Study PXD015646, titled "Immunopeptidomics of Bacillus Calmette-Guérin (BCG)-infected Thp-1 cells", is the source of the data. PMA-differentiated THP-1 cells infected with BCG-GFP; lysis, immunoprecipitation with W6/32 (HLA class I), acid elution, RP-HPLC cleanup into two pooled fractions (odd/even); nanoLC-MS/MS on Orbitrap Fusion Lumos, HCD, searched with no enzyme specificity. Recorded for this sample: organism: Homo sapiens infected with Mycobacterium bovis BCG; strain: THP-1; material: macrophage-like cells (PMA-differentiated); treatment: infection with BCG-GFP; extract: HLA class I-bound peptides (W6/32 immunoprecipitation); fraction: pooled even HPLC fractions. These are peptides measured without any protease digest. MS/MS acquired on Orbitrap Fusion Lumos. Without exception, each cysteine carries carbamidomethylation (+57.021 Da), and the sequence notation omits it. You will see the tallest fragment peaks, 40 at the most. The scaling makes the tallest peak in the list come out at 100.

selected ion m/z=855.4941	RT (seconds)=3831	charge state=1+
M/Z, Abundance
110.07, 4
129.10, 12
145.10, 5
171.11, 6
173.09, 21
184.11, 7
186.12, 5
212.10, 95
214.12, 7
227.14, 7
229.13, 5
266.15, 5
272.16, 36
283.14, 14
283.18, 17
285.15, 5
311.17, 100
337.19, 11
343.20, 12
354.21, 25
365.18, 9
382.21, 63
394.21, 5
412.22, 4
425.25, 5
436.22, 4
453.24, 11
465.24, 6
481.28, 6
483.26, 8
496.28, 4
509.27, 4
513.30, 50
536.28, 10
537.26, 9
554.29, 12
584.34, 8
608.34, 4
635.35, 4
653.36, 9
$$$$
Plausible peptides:
1) TAVAPNVAL [secure, 99%]
Modifications: none
Molecular formula: C38H66N10O12
Precursor mass error: +0.8 ppm
Bond coverage: 5 of 8
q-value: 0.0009
Assignments:
- int(PNV), 311.17
- int(VAPN), 382.21
- y5+, 513.30
- b3+, 272.16
- b2+, 173.09
- int(APN), 283.14
- b6+, 554.29
- b4+, 343.20
- b6-H2O+, 536.28
- b7+, 653.36
- b6-NH3+, 537.26
- y6+, 584.34
- int(NVA), 285.15
- a2+, 145.10
- y5-NH3+, 496.28
- b7-H2O+, 635.35